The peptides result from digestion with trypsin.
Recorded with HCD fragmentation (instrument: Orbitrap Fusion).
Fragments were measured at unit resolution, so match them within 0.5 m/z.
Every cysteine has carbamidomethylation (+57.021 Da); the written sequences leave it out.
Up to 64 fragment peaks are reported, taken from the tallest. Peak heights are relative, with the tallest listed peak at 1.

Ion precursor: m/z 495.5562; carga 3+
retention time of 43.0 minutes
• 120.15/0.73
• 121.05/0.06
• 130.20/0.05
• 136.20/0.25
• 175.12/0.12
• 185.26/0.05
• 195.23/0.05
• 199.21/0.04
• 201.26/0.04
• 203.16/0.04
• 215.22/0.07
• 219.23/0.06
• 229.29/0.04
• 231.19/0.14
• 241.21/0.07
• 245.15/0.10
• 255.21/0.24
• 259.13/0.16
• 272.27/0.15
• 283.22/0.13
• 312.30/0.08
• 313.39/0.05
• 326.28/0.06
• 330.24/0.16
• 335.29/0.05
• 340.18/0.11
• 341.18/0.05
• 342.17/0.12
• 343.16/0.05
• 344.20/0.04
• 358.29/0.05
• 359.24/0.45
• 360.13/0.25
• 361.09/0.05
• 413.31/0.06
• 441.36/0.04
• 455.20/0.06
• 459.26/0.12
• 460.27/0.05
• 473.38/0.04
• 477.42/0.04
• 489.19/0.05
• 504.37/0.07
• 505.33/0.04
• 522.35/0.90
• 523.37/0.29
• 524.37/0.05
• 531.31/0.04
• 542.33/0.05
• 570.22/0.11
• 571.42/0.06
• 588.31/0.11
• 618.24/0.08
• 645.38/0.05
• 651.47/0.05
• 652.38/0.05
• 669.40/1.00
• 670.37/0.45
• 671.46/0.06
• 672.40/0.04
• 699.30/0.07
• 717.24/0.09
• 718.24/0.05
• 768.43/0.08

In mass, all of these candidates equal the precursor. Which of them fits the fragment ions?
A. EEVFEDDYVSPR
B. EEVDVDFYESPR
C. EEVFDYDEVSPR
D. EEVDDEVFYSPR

Choice D (EEVDDEVFYSPR). How many b and y ions does each candidate match? 8 for A, 9 for B, 8 for C and 13 for D.

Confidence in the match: 0.99
Identified fragments:
| m/z | ion |
|---|---|
| 175.12 | y1 |
| 272.27 | y2 |
| 359.24 | y3 |
| 522.35 | y4 |
| 669.40 | y5 |
| 768.43 | y6 |
| 259.13 | b2 |
| 358.29 | b3 |
| 588.31 | b5 |
| 717.24 | b6 |
| 255.21 | y2-NH3 |
| 342.17 | y3-NH3 |
| 652.38 | y5-NH3 |
| 340.18 | b3-H2O |
| 455.20 | b4-H2O |
| 570.22 | b5-H2O |
| 699.30 | b6-H2O |
| 231.19 | a2 |
| 330.24 | a3 |
| 120.15 | immonium F |
| 136.20 | immonium Y |
| 523.37 | y4 isotope |
| 670.37 | y5 isotope |
| 718.24 | b6 isotope |